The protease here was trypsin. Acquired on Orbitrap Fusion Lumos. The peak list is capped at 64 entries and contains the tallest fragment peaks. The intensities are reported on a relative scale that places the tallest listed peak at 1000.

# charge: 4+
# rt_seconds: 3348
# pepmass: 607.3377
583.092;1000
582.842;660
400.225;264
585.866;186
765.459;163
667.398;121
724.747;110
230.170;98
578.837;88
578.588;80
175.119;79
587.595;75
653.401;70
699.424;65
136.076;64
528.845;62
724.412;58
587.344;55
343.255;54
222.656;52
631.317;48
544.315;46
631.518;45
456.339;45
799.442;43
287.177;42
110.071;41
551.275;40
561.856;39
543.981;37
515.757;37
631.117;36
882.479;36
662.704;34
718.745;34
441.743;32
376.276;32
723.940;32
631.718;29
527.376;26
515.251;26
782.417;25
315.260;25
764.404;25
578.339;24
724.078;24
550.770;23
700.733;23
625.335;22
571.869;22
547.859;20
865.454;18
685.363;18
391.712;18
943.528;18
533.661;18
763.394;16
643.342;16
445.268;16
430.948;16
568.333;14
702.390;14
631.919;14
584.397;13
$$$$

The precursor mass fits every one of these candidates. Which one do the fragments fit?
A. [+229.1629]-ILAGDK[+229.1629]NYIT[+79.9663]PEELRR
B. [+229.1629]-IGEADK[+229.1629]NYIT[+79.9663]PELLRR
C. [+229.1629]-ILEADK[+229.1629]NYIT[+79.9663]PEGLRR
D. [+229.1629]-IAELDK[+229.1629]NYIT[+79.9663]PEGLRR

A

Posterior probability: 99%
Fragment annotation:
  583.092 p-H3PO4++++ isotope
  582.842 p-H3PO4++++
  400.225 y6++
  585.866 b7++
  765.459 b10-H3PO4++
  667.398 b8++
  230.170 cleaved tag
  175.119 y1
  699.424 b5
  136.076 imm Y
  528.845 b6++
  343.255 b1
  222.656 y3++
  456.339 b2
  799.442 y6
  287.177 y4++
  882.479 y7-H3PO4
  441.743 y7-H3PO4++
  723.940 b9++
  527.376 b3
  782.417 y6-NH3
  315.260 a1
  625.335 internal PEELR
  685.363 y5-NH3
  391.712 y6-NH3++
  702.390 y5
  584.397 b4